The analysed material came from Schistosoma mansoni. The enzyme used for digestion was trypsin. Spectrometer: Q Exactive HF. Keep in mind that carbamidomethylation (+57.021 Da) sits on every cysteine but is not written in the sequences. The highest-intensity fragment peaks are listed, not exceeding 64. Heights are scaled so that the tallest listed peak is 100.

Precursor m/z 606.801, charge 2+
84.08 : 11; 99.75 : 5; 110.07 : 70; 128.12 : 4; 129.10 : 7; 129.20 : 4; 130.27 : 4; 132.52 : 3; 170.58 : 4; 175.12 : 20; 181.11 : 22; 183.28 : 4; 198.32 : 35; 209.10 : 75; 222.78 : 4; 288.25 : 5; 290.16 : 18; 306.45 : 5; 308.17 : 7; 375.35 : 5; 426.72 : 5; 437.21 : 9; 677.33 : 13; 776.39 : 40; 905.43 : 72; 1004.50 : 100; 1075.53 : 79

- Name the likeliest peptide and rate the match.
  HAVEVTAQSDR (confidence 99%)

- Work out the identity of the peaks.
  m/z 110.07: Imm-H
m/z 175.12: y1
m/z 181.11: a2
m/z 209.10: b2
m/z 290.16: b3-H2O
m/z 308.17: b3
m/z 437.21: b4
m/z 677.33: y6
m/z 776.39: y7
m/z 905.43: y8
m/z 1004.50: y9
m/z 1075.53: y10